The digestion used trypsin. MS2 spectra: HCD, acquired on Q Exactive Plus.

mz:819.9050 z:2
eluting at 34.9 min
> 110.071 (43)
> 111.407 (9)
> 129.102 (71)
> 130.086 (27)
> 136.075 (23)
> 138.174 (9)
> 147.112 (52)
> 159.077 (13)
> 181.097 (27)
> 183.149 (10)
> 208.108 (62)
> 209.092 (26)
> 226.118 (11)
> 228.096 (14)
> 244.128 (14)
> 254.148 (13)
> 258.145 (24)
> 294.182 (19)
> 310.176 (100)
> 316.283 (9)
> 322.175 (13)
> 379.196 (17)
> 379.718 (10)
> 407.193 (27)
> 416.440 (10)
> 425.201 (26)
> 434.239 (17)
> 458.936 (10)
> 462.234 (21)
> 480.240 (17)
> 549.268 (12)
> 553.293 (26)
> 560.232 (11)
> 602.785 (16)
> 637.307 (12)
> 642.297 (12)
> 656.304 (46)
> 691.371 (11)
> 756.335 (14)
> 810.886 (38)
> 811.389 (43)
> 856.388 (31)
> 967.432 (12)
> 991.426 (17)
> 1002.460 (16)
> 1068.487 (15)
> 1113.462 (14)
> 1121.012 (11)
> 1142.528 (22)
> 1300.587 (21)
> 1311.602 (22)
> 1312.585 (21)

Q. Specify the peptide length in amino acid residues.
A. Residue count: 15.

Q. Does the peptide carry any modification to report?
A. The answer is no.

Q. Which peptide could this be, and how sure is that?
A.
  QPIGTSAQSTDKDYK (confidence 0.99)

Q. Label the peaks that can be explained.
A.
129.102 y1-H2O
130.086 y1-NH3
136.075 Y immonium
147.112 y1
159.077 int GT
208.108 b2-H2O
209.092 b2-NH3
226.118 b2
244.128 int DK
310.176 y2
322.175 b3-NH3
379.196 b4-NH3
407.193 y3-H2O
425.201 y3
480.240 b5-NH3
553.293 y4
642.297 y12-NH3^2+
656.304 b13-H2O^2+
810.886 parent-H2O^2+
811.389 parent-NH3^2+
856.388 y7
967.432 y8-NH3
1068.487 b11-H2O
1142.528 y10
1300.587 y12
1311.602 b13-H2O
1312.585 b13-NH3

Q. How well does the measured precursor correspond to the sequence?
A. With a calculated m/z of 819.9021, the error comes to +3.5 ppm.